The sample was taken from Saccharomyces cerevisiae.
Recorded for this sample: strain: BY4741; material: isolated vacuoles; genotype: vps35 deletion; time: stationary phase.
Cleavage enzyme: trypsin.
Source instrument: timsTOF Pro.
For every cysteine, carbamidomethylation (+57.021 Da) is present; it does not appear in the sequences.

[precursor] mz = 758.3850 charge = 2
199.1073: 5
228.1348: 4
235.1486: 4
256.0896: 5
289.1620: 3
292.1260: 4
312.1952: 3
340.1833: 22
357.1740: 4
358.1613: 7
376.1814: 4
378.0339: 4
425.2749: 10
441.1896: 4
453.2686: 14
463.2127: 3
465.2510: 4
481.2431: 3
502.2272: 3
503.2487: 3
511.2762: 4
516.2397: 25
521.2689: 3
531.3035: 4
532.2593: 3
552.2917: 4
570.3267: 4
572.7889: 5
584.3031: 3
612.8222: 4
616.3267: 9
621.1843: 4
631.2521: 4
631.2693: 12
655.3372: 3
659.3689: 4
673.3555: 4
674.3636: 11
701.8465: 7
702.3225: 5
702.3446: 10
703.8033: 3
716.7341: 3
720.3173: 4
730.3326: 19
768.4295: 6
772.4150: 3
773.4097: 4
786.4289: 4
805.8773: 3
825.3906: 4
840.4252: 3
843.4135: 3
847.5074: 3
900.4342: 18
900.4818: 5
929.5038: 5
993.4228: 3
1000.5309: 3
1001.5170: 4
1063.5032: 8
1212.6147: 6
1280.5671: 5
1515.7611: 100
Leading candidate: LPEIYGLVDPDER
Assignment confidence: 0.99
Not ruled out: none found
Precursor mass error: -4.1 ppm
Explained intensity: 63%
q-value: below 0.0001
Protein: Uncharacterized protein RSN1 (RSN1, Q03516)
Position in protein: 835-847
Measured neutral mass: 1514.755 Da
Residues whose order the peaks leave open: P2-E3, P10-D11, E12-R13
Annotated peaks: a3+ 312.1952; b3+ 340.1833; a4+ 425.2749; b4+ 453.2686; internal PEIY 503.2487; y4+ 516.2397; y9++ 532.2593; b5+ 616.3267; y5+ 631.2693; b6-H2O+ 655.3372; b6+ 673.3555; y12++ 701.8465; y12++ 13C 702.3446; y6+ 730.3326; b7-H2O+ 768.4295; b7+ 786.4289; y7+ 843.4135; y8+ 900.4342; b9+ 1000.5309; y9+ 1063.5032; b11+ 1212.6147; parent+ 1515.7611